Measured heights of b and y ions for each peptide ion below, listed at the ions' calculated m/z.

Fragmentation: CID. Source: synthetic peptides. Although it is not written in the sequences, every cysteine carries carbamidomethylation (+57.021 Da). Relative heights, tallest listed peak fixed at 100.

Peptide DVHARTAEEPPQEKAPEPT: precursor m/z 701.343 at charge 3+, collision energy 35
212.103 1 b_4++
215.103 1 b_2
217.118 9 y_2
290.154 1 b_5++
340.677 1 b_6++
346.161 1 y_3
352.162 2 b_3
376.196 1 b_7++
423.199 1 b_4
440.717 4 b_8++
443.214 3 y_4
450.227 1 y_8++
498.753 5 y_9++
505.239 11 b_9++
514.251 2 y_5
547.280 83 y_10++
553.765 22 b_10++
579.300 1 b_5
602.291 3 b_11++
611.801 1 y_11++
642.346 3 y_6
666.321 4 b_12++
676.322 1 y_12++
711.841 1 y_13++
730.842 3 b_13++
751.385 2 b_7
762.365 1 y_14++
771.388 3 y_7
794.889 4 b_14++
830.408 17 b_15++
840.415 3 y_15++
875.934 9 y_16++
880.427 7 b_8
899.447 1 y_8
943.456 100 b_17++
944.463 37 y_17++
996.500 11 y_9
1009.470 44 b_9
1093.552 7 y_10
1106.522 1 b_10
1222.595 1 y_11
1331.634 1 b_12
1351.638 1 y_12
1422.675 1 y_13
1460.676 1 b_13
1588.771 1 b_14

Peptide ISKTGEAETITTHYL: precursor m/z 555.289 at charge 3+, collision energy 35
201.123 4 b_2
244.147 1 b_5++
267.140 1 y_4++
295.165 9 y_2
308.669 1 b_6++
317.663 3 y_5++
329.218 5 b_3
344.187 1 b_7++
374.205 7 y_6++
408.709 8 b_8++
424.729 12 y_7++
430.266 1 b_4
432.224 6 y_3
459.232 23 b_9++
487.287 2 b_5
489.251 4 y_8++
515.774 29 b_10++
524.769 2 y_9++
533.272 25 y_4
566.298 5 b_11++
589.290 1 y_10++
616.330 11 b_6
634.320 100 y_5
668.325 2 y_12++
685.352 18 b_13++
687.367 6 b_7
732.372 12 y_13++
747.404 22 y_6
766.883 48 b_14++
775.888 17 y_14++
816.410 19 b_8
848.451 11 y_7
917.457 13 b_9
977.494 1 y_8
1030.542 1 b_10
1048.531 1 y_9
1131.589 1 b_11
1177.573 1 y_10
1232.637 1 b_12

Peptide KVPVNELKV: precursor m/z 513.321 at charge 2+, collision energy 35
212.650 1 b_4++
228.171 11 b_2
246.181 2 y_2
301.679 1 y_5++
325.223 1 b_3
334.192 1 b_6++
351.213 1 y_6++
359.265 8 y_3
390.734 1 b_7++
399.740 12 y_7++
424.292 1 b_4
449.274 5 y_8++
454.782 2 b_8++
488.308 1 y_4
538.335 1 b_5
602.351 2 y_5
667.377 8 b_6
701.419 1 y_6
780.461 16 b_7
798.472 100 y_7
897.540 14 y_8
908.556 2 b_8

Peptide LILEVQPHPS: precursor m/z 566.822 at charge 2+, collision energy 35
203.103 3 y_2
227.175 37 b_2
283.140 1 y_5++
332.674 1 y_6++
340.162 27 y_3
340.259 27 b_3
397.196 1 y_7++
437.214 84 y_4
453.738 57 y_8++
465.774 1 b_8++
469.302 29 b_4
510.280 6 y_9++
514.300 3 b_9++
568.370 1 b_5
664.341 44 y_6
696.429 55 b_6
793.384 36 y_7
793.482 36 b_7
906.468 100 y_8
930.541 4 b_8
1019.552 1 y_9

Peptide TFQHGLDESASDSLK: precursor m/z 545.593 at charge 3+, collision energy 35
249.123 19 b_2
260.197 2 y_2
275.148 1 y_5++
286.135 2 b_5++
310.666 5 y_6++
342.677 9 b_6++
347.229 18 y_3
354.182 16 y_7++
377.182 3 b_3
400.190 60 b_7++
418.703 5 y_8++
462.256 21 y_4
464.712 61 b_8++
476.217 16 y_9++
508.228 73 b_9++
514.241 7 b_4
532.759 4 y_10++
543.746 1 b_10++
549.288 10 y_5
561.270 1 y_11++
571.262 2 b_5
587.262 7 b_11++
620.325 100 y_6
629.799 8 y_12++
644.776 8 b_12++
684.346 59 b_6
688.292 4 b_13++
693.828 67 y_13++
707.357 87 y_7
744.834 5 b_14++
767.363 14 y_14++
799.373 22 b_7
836.400 20 y_8
928.416 17 b_8
951.427 12 y_9
1015.448 3 b_9
1086.485 1 b_10
1121.532 1 y_11
1258.591 1 y_12

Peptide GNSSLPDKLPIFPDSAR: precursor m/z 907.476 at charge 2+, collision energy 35
259.104 1 b_3
333.188 23 y_3
346.136 1 b_4
400.201 1 b_8++
448.215 2 y_4
451.740 1 y_8++
459.220 4 b_5
505.269 1 b_10++
508.282 1 y_9++
545.268 26 y_5
556.273 1 b_6
572.330 3 y_10++
635.346 1 b_12++
671.299 1 b_7
678.370 23 y_12++
692.336 21 y_6
734.912 7 y_13++
741.385 2 b_14++
778.428 5 y_14++
799.394 3 b_8
805.420 4 y_7
820.420 1 b_16++
821.944 12 y_15++
878.965 3 y_16++
902.473 34 y_8
912.479 6 b_9
1009.531 1 b_10
1015.557 39 y_9
1122.615 10 b_11
1143.652 29 y_10
1258.679 5 y_11
1269.684 13 b_12
1355.732 100 y_12
1366.737 1 b_13
1468.816 2 y_13
1481.763 16 b_14
1555.848 1 y_14
1568.796 1 b_15
1639.833 2 b_16
1642.880 1 y_15

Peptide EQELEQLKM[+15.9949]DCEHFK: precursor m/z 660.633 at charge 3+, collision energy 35
216.124 1 y_3++
258.108 3 b_2
294.181 9 y_2
360.660 14 y_5++
387.151 2 b_3
418.174 2 y_6++
431.240 5 y_3
491.691 5 y_7++
500.235 2 b_4
555.739 25 y_8++
560.283 8 y_4
573.279 4 b_9++
612.281 32 y_9++
629.278 8 b_5
676.310 33 y_10++
720.313 5 y_5
740.832 100 y_11++
757.336 1 b_6
775.329 3 b_12++
797.374 61 y_12++
835.340 20 y_6
843.859 6 b_13++
861.895 78 y_13++
870.420 2 b_7
917.393 8 b_14++
925.924 1 y_14++
982.376 5 y_7
998.515 1 b_8
1110.471 1 y_8
1145.551 1 b_9
1223.555 1 y_9
1260.578 1 b_10

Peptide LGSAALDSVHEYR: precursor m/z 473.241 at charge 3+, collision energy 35
171.113 7 b_2
175.119 1 y_1
234.116 1 y_3++
258.145 3 b_3
302.646 4 y_4++
329.182 2 b_4
338.182 4 y_2
352.180 1 y_5++
395.696 10 y_6++
400.219 3 b_5
453.209 8 y_7++
467.225 69 y_3
476.248 1 b_10++
509.751 38 y_8++
513.303 1 b_6
540.770 2 b_11++
545.270 55 y_9++
580.788 23 y_10++
604.284 3 y_4
624.304 100 y_11++
628.330 1 b_7
652.815 67 y_12++
703.352 1 y_5
715.362 1 b_8
790.384 1 y_6
814.430 1 b_9
905.411 1 y_7
951.489 1 b_10

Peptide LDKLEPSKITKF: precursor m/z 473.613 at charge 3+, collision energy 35
166.086 25 y_1
198.118 1 y_3++
229.118 9 b_2
254.660 1 y_4++
294.181 5 y_2
300.174 1 b_5++
318.708 4 y_5++
348.700 2 b_6++
357.213 6 b_3
362.224 1 y_6++
392.216 25 b_7++
395.229 8 y_3
410.750 100 y_7++
456.263 8 b_8++
470.297 1 b_4
475.271 1 y_8++
508.313 19 y_4
512.805 10 b_9++
531.813 30 y_9++
563.329 4 b_10++
595.861 56 y_10++
599.340 41 b_5
627.377 74 b_11++
636.408 57 y_5
653.374 59 y_11++
696.393 1 b_6
723.440 4 y_6
783.425 5 b_7
820.493 11 y_7
911.520 2 b_8
949.535 1 y_8
1024.604 2 b_9
1062.619 2 y_9
1125.651 3 b_10

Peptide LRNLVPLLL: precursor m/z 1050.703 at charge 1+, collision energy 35
358.270 1 y_3
384.235 7 b_3
455.323 19 y_4
497.319 11 b_4
554.391 3 y_5
596.388 32 b_5
667.475 1 y_6
693.441 2 b_6
781.518 1 y_7
806.525 11 b_7
919.609 45 b_8
937.619 100 y_8

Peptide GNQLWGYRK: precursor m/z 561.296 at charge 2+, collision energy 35
172.072 4 b_2
262.153 1 y_4++
300.130 26 b_3
303.214 7 y_2
355.193 1 y_5++
413.214 16 b_4
466.277 14 y_3
475.764 14 y_7++
488.243 5 b_8++
523.299 61 y_4
532.785 7 y_8++
599.294 11 b_5
656.315 2 b_6
709.378 100 y_5
819.378 1 b_7
822.462 34 y_6
950.521 4 y_7
975.480 9 b_8

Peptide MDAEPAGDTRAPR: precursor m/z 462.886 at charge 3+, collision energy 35
136.589 1 y_2++
172.108 1 y_3++
175.119 1 y_1
247.075 19 b_2
250.159 1 y_4++
272.172 1 y_2
300.682 23 y_5++
318.112 7 b_3
343.209 1 y_3
358.196 1 y_6++
386.707 1 y_7++
422.225 3 y_8++
447.154 25 b_4
470.752 88 y_9++
499.310 1 y_4
522.724 1 b_10++
535.273 17 y_10++
544.207 1 b_5
558.243 1 b_11++
570.791 100 y_11++
600.358 2 y_5
606.769 1 b_12++
615.244 1 b_6
628.305 76 y_12++
672.266 1 b_7
715.385 1 y_6
772.406 1 y_7
787.293 4 b_8
843.443 1 y_8

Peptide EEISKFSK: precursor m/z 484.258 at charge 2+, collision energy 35
147.113 15 y_1
234.145 24 y_2
259.092 22 b_2
294.155 16 b_5++
355.216 23 y_6++
367.690 6 b_6++
372.177 7 b_3
381.213 39 y_3
411.206 31 b_7++
419.737 36 y_7++
509.308 29 y_4
587.304 2 b_5
596.340 100 y_5
709.424 90 y_6
734.372 6 b_6
821.404 19 b_7
838.467 12 y_7

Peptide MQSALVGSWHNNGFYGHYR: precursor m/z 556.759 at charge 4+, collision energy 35
159.085 1 y_3+++
169.595 1 y_2++
175.119 1 y_1
178.092 1 y_4+++
232.447 1 y_5+++
238.124 1 y_3++
260.106 7 b_2
266.635 1 y_4++
281.470 1 y_6+++
300.477 1 y_7+++
338.182 1 y_2
338.491 1 y_8+++
347.138 1 b_3
348.167 3 y_5++
376.505 1 y_9+++
418.175 1 b_4
422.192 1 y_10+++
450.212 1 y_7++
475.241 1 y_3
484.218 1 y_11+++
507.233 1 y_8++
513.229 2 y_12+++
531.260 2 b_5
532.236 12 y_13+++
532.263 12 y_4
549.263 2 b_10++
564.255 1 y_9++
565.259 6 y_14+++
602.953 15 y_15+++
606.285 1 b_11++
626.633 11 y_16+++
629.618 1 b_17+++
630.328 1 b_6
632.784 2 y_10++
655.643 100 y_17+++
663.306 1 b_12++
687.349 3 b_7
691.817 2 b_13++
695.326 6 y_5
698.329 12 y_18+++
725.824 2 y_11++
765.351 2 b_14++
769.340 3 y_12++
774.381 1 b_8
797.850 26 y_13++
842.394 1 y_6
847.385 12 y_14++
875.394 1 b_16++
899.416 1 y_7
903.927 4 y_15++
939.445 1 y_16++
943.923 1 b_17++
960.461 1 b_9
1013.459 1 y_8
1127.502 1 y_9
1264.561 1 y_10
1382.627 1 b_13